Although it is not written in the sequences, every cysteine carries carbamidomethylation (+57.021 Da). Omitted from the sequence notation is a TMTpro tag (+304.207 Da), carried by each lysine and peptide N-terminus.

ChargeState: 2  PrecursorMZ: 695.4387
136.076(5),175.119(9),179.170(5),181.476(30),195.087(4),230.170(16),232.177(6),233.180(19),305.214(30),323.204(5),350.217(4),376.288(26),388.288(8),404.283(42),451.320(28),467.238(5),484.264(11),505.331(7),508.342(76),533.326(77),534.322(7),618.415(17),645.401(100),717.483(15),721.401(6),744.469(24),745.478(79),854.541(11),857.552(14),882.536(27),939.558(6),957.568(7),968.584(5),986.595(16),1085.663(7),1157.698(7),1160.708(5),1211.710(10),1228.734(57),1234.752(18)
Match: VELVHGK
Probability: 99%
Elemental formula: C51[13C]14H110N12[15N]4O16; Calculated monoisotopic mass: 1388.8637 Da; Explained intensity: 72%; Cleavages seen: 6 of 6; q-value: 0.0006; Protein: Cytoskeleton-associated protein 5 (Ckap5, A2AGT5); Taxon: Mus musculus; Measured neutral mass: 1388.863 Da; Order taken from the database: none
Peak assignments: {"195.09": "int HG", "305.21": "intact tag", "350.22": "int LVH", "376.29": "a1", "404.28": "b1", "451.32": "y1", "505.33": "a2", "508.34": "y2", "533.33": "b2", "618.42": "a3", "645.40": "y3", "717.48": "a4", "744.47": "y4", "745.48": "b4", "854.54": "a5", "857.55": "y5", "882.54": "b5", "939.56": "b6", "968.58": "y6-H2O", "986.60": "y6"}

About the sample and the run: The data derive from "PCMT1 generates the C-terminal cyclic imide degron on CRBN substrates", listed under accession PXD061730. The study covers Homo sapiens and Mus musculus. Experimental condition: run type: fraction series; material: hippocampus; tmt channels: wild type and Crbn knockout mice (4 each); fraction: 14. The sample was digested using trypsin. The instrument in this experiment was Orbitrap Eclipse; ions were fragmented by HCD.